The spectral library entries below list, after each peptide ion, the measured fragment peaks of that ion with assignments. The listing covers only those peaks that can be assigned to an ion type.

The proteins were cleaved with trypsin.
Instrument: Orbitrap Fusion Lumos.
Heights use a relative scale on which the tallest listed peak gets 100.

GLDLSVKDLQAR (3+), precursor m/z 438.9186
143.1176|100 (a(2))
158.0923|5 (y(1)-NH3)
171.1127|22 (b(2))
173.1282|4 (int LS-CO)
175.1187|27 (y(1))
183.1127|7 (int LS-H2O)
201.1233|49 (int LS)
229.1184|23 (int LD)
246.1558|4 (y(2))
286.1407|10 (b(3))
298.1401|17 (int DLS-H2O)
316.1506|9 (int DLS)
357.1985|5 (y(6)-NH3²⁺)
365.7149|27 (y(6)²⁺)
374.2158|10 (y(3))
415.2481|7 (y(7)²⁺)
430.2338|4 (int SVKD)
458.7649|22 (y(8)²⁺)
487.2996|27 (y(4))
515.3080|8 (y(9)²⁺)
572.8212|18 (y(10)²⁺)
585.3047|5 (y(5)-NH3)
602.3270|61 (y(5))
713.3934|5 (y(6)-NH3)
730.4218|62 (y(6))
829.4911|16 (y(7))
916.5218|28 (y(8))
Match confidence: 0.99